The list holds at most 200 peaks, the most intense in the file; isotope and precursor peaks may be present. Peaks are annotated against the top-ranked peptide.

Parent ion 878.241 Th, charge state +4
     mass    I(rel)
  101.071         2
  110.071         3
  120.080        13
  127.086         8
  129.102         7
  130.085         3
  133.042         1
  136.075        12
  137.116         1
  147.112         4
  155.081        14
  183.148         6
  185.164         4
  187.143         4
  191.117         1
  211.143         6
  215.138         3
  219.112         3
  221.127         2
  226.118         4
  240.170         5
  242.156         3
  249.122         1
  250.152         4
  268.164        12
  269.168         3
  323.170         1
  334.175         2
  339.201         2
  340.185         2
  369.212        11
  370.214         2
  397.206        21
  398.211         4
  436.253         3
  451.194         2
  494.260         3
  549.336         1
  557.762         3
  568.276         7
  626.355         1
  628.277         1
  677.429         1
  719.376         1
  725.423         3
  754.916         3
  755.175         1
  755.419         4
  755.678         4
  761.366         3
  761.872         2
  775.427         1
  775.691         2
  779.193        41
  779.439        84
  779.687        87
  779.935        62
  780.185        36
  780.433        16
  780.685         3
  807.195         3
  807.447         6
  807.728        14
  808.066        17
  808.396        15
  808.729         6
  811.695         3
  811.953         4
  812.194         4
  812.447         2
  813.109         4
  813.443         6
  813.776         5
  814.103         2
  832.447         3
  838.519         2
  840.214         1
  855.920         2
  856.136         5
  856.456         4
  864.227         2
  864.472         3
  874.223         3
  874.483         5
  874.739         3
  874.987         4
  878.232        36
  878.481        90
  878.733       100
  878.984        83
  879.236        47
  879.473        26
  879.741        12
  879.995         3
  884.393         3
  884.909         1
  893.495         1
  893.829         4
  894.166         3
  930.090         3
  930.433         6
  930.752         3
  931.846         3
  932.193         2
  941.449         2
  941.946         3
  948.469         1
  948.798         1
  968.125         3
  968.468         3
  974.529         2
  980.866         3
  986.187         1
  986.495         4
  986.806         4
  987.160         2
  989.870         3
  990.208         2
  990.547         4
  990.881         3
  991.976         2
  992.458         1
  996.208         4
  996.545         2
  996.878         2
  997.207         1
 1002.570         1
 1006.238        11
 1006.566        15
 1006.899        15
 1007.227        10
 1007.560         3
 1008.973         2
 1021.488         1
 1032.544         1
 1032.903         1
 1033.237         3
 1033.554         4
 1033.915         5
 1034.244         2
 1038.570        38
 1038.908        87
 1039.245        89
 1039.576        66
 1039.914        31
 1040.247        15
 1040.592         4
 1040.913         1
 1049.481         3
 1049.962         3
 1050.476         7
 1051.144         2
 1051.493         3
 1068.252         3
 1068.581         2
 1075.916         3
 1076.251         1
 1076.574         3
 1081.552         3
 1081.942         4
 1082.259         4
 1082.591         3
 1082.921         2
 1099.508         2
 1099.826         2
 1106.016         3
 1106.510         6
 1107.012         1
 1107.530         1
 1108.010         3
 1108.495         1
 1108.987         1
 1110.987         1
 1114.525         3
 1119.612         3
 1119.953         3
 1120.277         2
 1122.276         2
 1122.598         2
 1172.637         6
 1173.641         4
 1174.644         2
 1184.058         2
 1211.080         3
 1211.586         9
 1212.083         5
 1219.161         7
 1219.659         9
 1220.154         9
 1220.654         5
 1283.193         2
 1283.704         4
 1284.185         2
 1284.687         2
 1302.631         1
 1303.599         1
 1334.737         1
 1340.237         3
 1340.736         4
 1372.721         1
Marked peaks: 147.112 y1 | 1219.161 y22^2 | 813.109 y22^3 | 1283.193 y23^2 | 893.495 y24^3 | 1006.238 y27^3 | 1038.570 y28^3 | 155.081 b2 | 268.164 b3 | 397.206 b4 | 494.260 b5 | 719.376 b7 | 832.447 b8 | 129.102 y1-H2O | 130.085 y1-NH3 | 626.355 y12-H2O^2 | 250.152 b3-H2O | 813.443 b15-H2O^2 | 1076.574 b19-H2O^2 | 127.086 a2 | 240.170 a3 | 369.212 a4 | 878.232 parent^4 | 323.170 int. PPQ | 334.175 int. LGY | 339.201 int. PQI | 340.185 int. PLE | 436.253 int. PPQI | 549.336 int. PPQII | 677.429 int. PPQIIK | 101.071 immonium Q | 133.042 immonium C(cam) | 136.075 immonium Y | 269.168 b3 isotope | 370.214 a4 isotope | 398.211 b4 isotope | 878.481 parent^4 isotope | 878.733 parent^4 2nd isotope | 878.984 parent^4 3rd isotope | 893.829 y24^3 isotope | 894.166 y24^3 2nd isotope | 1006.566 y27^3 isotope | 1006.899 y27^3 2nd isotope | 1007.227 y27^3 3rd isotope | 1038.908 y28^3 isotope | 1039.245 y28^3 2nd isotope | 1039.576 y28^3 3rd isotope | 1219.659 y22^2 isotope | 1220.154 y22^2 2nd isotope | 1220.654 y22^2 3rd isotope | 1283.704 y23^2 isotope
ID: GPLEPPQIIKPWSLSC(cam)LRPAPPLRPSAALGYK (90%)
Monoisotopic mass: 3508.9381 Da
Intensity explained: 48%
Cleavages seen: 9 of 31
Protein's organism: Homo sapiens
Observed mass: 3508.935 Da

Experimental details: Derived from Homo sapiens. Recorded for this sample: extract: whole proteome; method: triplex SILAC (light/medium/heavy), basic reversed-phase fractionation, Q Exactive; silac mix: light lenalidomide 1 uM, medium lenalidomide 10 uM, heavy DMSO; fraction: 24. The protein sample was treated with trypsin for digestion. The data were collected using HCD fragmentation.